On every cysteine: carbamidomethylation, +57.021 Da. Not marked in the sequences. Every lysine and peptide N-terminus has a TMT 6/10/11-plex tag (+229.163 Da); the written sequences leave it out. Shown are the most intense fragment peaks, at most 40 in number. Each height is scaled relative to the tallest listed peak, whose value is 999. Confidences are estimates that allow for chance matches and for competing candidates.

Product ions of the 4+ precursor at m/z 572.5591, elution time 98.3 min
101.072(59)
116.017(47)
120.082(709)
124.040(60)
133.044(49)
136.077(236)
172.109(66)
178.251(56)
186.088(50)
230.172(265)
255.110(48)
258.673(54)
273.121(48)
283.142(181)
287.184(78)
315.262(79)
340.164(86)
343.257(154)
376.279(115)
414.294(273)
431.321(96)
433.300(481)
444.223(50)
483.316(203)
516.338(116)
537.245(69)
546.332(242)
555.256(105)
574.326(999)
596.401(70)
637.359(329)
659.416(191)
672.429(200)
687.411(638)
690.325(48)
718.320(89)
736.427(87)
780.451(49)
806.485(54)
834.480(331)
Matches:
* IACIFPGQGSQYVGM[Oxidation]GK	0.99
Formula: C96[13C]8H165N23[15N]2O28S2; Error: +7.3 ppm; Matched intensity: 86%; Bond coverage: 9 of 16; Protein: Malonyl CoA-acyl carrier protein transacylase (Dhaf_3818, B8FRS4); Protein positions: 4-20; Taxon: Desulfitobacterium hafniense; Observed mass: 2286.207 Da; Order not fixed by the main ion series: P6-Y12, G14-M15
Ions assigned: imm Q at 101.072; imm F at 120.082; imm C(cam) at 133.044; imm Y at 136.077; internal GQ at 186.088; tag ion at 230.172; internal QGS-18 at 255.110; internal QGS at 273.121; internal PGQ at 283.142; a1 at 315.262; internal PGQG at 340.164; b1 at 343.257; y1 at 376.279; b2 at 414.294; y2 at 433.300; y3-64 at 516.338; a3 at 546.332; internal PGQGSQ at 555.256; b3 at 574.326; y4 at 637.359; a4 at 659.416; y5-64 at 672.429; b4 at 687.411; y5 at 736.427; a5 at 806.485; b5 at 834.480

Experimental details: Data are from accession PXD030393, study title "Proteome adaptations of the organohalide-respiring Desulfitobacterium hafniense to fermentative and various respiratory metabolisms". The biological source of the sample is Desulfitobacterium hafniense DCB-2. Desulfitobacterium hafniense strain DCB-2 was grown in six conditions (pyruvate fermentation and five respiratory combinations of electron donors: pyruvate, lactate, H2; and acceptors: fumarate, the organohalide 3-chloro-4-hydroxyphenylacetate) to identify proteins linked to each energy metabolism. Triplicate cultures (18 samples) were split over two TMT10plex sets with a pooled bridge channel, each set fractionated into 12 OFF-Gel fractions. Conditions of this sample: strain: DCB-2; material: cells; extract: OFF-Gel peptide fraction; fraction: 12. Cleavage enzyme: trypsin. MS/MS on Orbitrap Fusion Lumos, fragmentation by HCD.